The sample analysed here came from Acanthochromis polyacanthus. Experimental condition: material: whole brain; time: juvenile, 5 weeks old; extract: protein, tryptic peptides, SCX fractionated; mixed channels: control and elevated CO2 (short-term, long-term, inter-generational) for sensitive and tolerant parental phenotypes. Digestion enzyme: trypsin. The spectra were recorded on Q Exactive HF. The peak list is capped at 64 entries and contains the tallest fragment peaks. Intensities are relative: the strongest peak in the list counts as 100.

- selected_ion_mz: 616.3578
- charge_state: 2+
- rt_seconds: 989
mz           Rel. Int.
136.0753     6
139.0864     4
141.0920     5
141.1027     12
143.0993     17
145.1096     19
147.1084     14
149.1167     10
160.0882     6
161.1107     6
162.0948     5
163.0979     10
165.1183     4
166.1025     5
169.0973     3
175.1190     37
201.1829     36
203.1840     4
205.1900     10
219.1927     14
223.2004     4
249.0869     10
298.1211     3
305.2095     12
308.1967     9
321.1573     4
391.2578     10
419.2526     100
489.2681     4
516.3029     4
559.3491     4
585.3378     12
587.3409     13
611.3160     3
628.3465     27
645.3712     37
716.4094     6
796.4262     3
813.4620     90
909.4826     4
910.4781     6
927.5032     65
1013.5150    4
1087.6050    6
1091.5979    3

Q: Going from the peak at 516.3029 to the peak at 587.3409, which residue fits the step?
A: Between the peaks lies a gap of 71.0380, matching alanine (A), for which the residue mass is 71.0371.

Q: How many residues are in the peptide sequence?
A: 8 residues long.

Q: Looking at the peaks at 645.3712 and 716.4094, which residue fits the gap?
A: That is a gap of 71.0382, so it matches alanine (A) (residue mass 71.0371).

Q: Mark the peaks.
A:
| m/z | ion |
|---|---|
| 136.08 | imm. Y |
| 141.10 | internal PA-CO |
| 169.10 | internal PA |
| 175.12 | y1 |
| 308.20 | internal PPL |
| 321.16 | y2-NH3 |
| 391.26 | a1 |
| 419.25 | b1 |
| 516.30 | b2 |
| 559.35 | a3 |
| 587.34 | b3 |
| 628.35 | y5-NH3 |
| 645.37 | y5 |
| 716.41 | y6 |
| 796.43 | y7-NH3 |
| 813.46 | y7 |

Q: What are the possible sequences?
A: (+304.21)-NPAPPLYR, 0.90

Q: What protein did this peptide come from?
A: 60S ribosomal protein L18a (A0A3Q1E980), residues 22 to 29.

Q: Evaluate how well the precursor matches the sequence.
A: We calculate m/z 616.3587, so the error is -1.4 ppm.

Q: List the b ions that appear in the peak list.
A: b1, b2 and b3.

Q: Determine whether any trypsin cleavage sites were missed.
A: None were missed.